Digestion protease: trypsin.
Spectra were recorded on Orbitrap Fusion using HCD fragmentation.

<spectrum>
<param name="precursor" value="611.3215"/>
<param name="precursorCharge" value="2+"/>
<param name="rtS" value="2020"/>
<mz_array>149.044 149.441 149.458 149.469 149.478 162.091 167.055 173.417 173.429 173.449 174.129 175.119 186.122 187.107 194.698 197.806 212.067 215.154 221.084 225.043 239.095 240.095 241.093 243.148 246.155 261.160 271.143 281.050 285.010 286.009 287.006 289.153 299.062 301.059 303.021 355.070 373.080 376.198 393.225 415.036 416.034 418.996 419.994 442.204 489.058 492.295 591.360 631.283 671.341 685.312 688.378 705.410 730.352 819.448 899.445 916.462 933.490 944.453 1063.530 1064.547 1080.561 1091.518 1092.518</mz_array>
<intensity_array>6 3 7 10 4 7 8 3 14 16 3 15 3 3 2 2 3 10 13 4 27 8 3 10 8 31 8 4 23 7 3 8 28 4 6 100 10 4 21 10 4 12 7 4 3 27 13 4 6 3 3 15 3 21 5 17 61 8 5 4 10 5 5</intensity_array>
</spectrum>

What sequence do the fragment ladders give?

Taking the precursor at m/z 611.3215 with its charge of 2+, we get a neutral mass of 1220.628 Da.

y series read C-terminus first; origin at water plus a proton (19.018):
y1 175.119: +156.101 = R
y2 246.155: +71.036 = A
y3 393.225: +147.070 = F
y4 492.295: +99.070 = V
y5 591.360: +99.065 = V
y6 705.410: +114.050 = N
y7 819.448: +114.038 = N
y8 933.490: +114.042 = N
y9 1080.561: +147.071 = F
MH+ minus the last y ion: 141.07 = V with the terminal +42.01

b series, N-terminal end first, starting from the mass of a proton (1.007):
b ion 289.153: +288.146 = a stretch of undetermined residues
b ion 631.283: +342.130 = a stretch of undetermined residues
b ion 730.352: +99.069 = V

Assigned peptide [+42.0106]-VFNNNVVFAR, theoretical mass 1220.630 Da.

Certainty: highly likely, 85%
What each peak is:
mz,ion
175.119,y1
246.155,y2
261.160,a2
271.143,b2-H2O
289.153,b2
376.198,y3-NH3
393.225,y3
442.204,int NNNV
492.295,y4
591.360,y5
631.283,b5
688.378,y6-NH3
705.410,y6
730.352,b6
819.448,y7
916.462,y8-NH3
933.490,y8
1063.530,y9-NH3
1080.561,y9